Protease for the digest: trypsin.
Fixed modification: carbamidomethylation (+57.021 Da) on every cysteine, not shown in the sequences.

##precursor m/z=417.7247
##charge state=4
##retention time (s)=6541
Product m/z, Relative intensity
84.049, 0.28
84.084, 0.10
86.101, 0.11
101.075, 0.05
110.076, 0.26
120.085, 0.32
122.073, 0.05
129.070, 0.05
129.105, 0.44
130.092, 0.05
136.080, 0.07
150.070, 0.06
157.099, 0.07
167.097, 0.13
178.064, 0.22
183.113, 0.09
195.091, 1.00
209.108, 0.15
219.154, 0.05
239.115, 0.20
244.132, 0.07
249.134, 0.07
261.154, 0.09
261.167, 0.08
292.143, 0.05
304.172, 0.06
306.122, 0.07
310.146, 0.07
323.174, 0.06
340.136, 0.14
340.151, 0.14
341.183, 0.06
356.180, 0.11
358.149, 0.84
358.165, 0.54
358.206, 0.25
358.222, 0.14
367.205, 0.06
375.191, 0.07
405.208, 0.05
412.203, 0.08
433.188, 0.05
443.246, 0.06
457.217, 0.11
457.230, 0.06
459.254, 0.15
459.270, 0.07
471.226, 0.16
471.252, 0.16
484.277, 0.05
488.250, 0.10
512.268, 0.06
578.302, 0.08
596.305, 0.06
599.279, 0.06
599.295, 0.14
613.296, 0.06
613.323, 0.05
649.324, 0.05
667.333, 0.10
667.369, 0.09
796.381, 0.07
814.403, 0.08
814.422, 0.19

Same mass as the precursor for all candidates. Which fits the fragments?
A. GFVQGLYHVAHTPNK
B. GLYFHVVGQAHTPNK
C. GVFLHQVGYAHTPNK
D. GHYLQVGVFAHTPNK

Result: D, GHYLQVGVFAHTPNK. b and y ions matched in the spectrum: 5 for A, 4 for B, 5 for C and 9 for D.

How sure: high
Assignments:
* 261.154 = y2+
* 358.206 = y3+
* 459.254 = y4+
* 596.305 = y5+
* 814.422 = y7+
* 195.091 = b2+
* 358.149 = b3+
* 471.226 = b4+
* 599.295 = b5+
* 244.132 = y2-NH3+
* 341.183 = y3-NH3+
* 578.302 = y5-H2O+
* 340.136 = b3-H2O+
* 405.208 = YLQ internal
* 457.217 = FAHT internal